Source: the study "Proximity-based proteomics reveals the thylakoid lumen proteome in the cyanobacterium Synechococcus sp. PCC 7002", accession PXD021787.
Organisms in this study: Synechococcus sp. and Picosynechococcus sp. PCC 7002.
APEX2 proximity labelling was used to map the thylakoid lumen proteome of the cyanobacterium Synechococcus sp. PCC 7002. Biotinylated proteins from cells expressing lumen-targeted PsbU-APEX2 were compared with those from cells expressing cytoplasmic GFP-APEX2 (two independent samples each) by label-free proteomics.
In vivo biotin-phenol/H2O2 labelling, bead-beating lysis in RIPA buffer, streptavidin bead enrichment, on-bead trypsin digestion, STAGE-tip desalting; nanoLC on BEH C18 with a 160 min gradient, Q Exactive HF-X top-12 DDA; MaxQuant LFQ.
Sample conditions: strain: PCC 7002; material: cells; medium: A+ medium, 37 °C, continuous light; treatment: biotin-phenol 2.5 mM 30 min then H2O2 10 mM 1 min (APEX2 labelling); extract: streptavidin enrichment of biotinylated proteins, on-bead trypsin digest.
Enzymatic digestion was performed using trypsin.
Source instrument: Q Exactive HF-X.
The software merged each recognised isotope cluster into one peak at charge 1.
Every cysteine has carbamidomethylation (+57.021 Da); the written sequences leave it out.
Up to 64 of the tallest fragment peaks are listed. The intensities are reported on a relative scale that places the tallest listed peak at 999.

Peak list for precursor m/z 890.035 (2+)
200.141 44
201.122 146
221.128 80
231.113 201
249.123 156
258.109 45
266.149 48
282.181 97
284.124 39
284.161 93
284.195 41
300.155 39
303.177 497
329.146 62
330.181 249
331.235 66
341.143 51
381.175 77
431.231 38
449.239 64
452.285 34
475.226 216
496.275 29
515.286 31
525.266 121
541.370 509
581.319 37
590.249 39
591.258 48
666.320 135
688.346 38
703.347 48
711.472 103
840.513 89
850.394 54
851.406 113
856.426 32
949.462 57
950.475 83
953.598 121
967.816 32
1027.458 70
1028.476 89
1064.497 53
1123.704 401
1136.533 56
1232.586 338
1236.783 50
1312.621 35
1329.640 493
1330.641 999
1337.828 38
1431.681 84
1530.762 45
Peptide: IAAGETIGLLEGIPIAIK - strong
Modifications: none | Monoisotopic mass: 1778.0553 Da | Neutral mass: 1778.055 Da | Residues whose order the peaks leave open: I1-E5, G8-L9, G12-I13, P14-I15, A16-K18
Ions assigned: {"541.370": "y5", "1123.704": "y11", "953.598": "y9", "525.266": "b6-H2O", "711.472": "y7", "282.181": "PIA internal", "840.513": "y8", "331.235": "y3", "329.146": "AAGE internal", "1236.783": "y12", "258.109": "AGE internal", "284.195": "IGL internal", "300.155": "LEG internal", "1337.828": "y13"}